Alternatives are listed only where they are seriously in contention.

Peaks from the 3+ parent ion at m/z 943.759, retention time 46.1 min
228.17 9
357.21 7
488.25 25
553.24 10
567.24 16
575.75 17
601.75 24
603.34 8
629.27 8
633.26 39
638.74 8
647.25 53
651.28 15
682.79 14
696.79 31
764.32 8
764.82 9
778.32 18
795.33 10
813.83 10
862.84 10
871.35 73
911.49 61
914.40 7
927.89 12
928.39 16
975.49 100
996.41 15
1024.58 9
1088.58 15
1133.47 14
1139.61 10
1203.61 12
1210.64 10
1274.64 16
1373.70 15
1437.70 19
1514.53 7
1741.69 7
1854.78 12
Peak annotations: 603.34: y5, 975.49: y8, 488.25: y8(2+), 1088.58: y9, 1203.61: y10, 1274.64: y11, 1437.70: y12, 228.17: b2, 357.21: b3, 795.33: b6, 996.41: b8, 1133.47: b9, 567.24: b9(2+), 647.25: b10(2+), 696.79: b11(2+), 778.32: b12(2+), 813.83: b13(2+), 1741.69: b14, 871.35: b14(2+), 1854.78: b15, 927.89: b15(2+), 911.49: y8-CH4SO, 1024.58: y9-CH4SO, 1139.61: y10-CH4SO, 1210.64: y11-CH4SO, 1373.70: y12-CH4SO, 638.74: b10-NH3(2+), 862.84: b14-NH3(2+), 629.27: internal PQM(ox)QQ, 928.39: b15(2+) isotope
Assignment: KVEC(cam)YDSNHC(cam)VYADIPQM(ox)QQTVK
Probability: 0.99
PTMs: carbamidomethylation on C4, carbamidomethylation on C10 and oxidation on M18; Molecular formula: C119H185N33O41S3; Matched intensity: 81%; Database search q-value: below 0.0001; From protein: Uncharacterized protein (EHI_050520, C4LTS5); Species: Entamoeba histolytica; Observed mass: 2828.255 Da

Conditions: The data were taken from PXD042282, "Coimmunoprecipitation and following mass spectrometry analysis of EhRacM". The sample is from Entamoeba histolytica HM-1:IMSS. Experimental condition: strain: HM-1:IMSS; material: trophozoites; genotype: HA-EhRacM overexpression; treatment: DSP crosslinking; medium: BIS medium; extract: anti-HA co-immunoprecipitation eluate. The protease used was trypsin. The mass spectrometer was Orbitrap Fusion Lumos.